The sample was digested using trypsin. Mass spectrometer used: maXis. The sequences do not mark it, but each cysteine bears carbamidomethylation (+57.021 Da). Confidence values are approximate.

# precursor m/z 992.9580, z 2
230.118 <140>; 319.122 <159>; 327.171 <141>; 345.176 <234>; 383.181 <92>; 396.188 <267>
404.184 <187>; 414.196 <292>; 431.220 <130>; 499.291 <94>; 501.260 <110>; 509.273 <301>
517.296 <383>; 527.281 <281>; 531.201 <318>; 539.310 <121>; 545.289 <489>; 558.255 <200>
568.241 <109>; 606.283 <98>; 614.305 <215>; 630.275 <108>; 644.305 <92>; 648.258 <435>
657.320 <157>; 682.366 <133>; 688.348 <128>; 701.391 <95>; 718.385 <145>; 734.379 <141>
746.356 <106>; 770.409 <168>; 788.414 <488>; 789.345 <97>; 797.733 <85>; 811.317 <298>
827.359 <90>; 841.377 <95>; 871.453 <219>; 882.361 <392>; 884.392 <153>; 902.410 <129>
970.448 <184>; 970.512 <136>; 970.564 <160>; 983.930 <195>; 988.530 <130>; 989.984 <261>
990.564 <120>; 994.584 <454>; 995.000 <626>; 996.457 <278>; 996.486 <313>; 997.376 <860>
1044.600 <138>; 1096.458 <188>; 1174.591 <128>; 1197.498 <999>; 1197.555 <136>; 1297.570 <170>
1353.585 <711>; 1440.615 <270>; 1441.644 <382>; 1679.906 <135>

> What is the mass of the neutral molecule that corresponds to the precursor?
Neutral mass = 2 × (m/z − 1.00728) = 1983.901 Da.

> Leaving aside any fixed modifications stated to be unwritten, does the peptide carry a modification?
No, none to report.

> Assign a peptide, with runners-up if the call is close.
ISSGSISGVTVDAYEDDNR
P(correct): 99%

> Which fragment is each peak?
319.122 → int. SSGS
327.171 → b4-H2O
345.176 → b4
404.184 → y3
414.196 → b5-H2O
517.296 → a6
527.281 → b6-H2O
545.289 → b6
614.305 → b7-H2O
648.258 → y5
770.409 → b9-H2O
788.414 → b9
811.317 → y6
871.453 → b10-H2O
882.361 → y7
884.392 → y17-NH3++
970.512 → b11-H2O
988.530 → b11
997.376 → y8
1096.458 → y9
1174.591 → b13
1197.498 → y10
1353.585 → y12
1440.615 → y13